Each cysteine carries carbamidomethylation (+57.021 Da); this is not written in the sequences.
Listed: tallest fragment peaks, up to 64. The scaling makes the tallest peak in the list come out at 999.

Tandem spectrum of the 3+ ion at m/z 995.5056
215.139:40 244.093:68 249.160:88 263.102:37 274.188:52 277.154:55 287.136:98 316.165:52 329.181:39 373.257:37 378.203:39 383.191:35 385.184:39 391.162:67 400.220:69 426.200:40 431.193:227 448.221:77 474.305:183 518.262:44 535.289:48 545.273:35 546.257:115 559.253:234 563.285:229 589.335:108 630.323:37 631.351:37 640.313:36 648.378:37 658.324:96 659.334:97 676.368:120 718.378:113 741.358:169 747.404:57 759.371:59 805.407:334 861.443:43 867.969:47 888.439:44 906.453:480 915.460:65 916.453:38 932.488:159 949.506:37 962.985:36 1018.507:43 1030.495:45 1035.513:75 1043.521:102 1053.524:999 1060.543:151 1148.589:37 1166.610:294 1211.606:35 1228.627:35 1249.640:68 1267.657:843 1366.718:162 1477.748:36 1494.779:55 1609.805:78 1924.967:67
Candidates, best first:
1. YITNAIANAQPAFDQVTIFTSEDTVVR (confidence 0.99)
Modifications: none; Mass error: +0.8 ppm; Bonds covered: 22 of 26; Source protein: NmrA-like domain-containing protein (FUG_LOCUS355899, A0A2H3FKW4); Location: 21-47; Residues the ladder does not order: Y1-I2, N4-A5, P11-A12, V26-R27
Marked peaks: 215.139 internal IT; 244.093 internal DQ; 249.160 a2; 263.102 internal FD; 274.188 y2; 277.154 b2; 287.136 internal TNA; 316.165 internal PAF; 329.181 internal ITN; 373.257 y3; 378.203 b3; 385.184 internal ANAQ; 391.162 internal FDQ; 400.220 internal ITNA; 431.193 internal PAFD; 474.305 y4; 518.262 y9-H2O++; 535.289 a5; 545.273 b5-H2O; 546.257 b5-NH3; 559.253 internal PAFDQ; 563.285 b5; 589.335 y5; 658.324 internal PAFDQV; 659.334 b6-NH3; 676.368 b6; 718.378 y6; 747.404 b7; 805.407 y7; 861.443 b8; 888.439 y8-H2O; 906.453 y8; 915.460 b9-NH3; 932.488 b9; 962.985 y17++; 1018.507 y18-NH3++; 1035.513 y9-H2O; 1043.521 b10-NH3; 1053.524 y9; 1060.543 b10; 1148.589 y10-H2O; 1166.610 y10; 1211.606 y22++; 1228.627 b12; 1249.640 y11-H2O; 1267.657 y11; 1366.718 y12; 1477.748 y13-NH3; 1494.779 y13; 1609.805 y14; 1924.967 y17

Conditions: The sample comes from Fusarium graminearum. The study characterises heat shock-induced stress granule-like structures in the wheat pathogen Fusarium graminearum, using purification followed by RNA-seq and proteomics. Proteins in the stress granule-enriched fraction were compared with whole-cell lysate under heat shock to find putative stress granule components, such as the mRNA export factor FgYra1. Recorded for this sample: extract: stress granule-enriched fraction. Digestion enzyme: trypsin. The spectra were recorded on Q Exactive.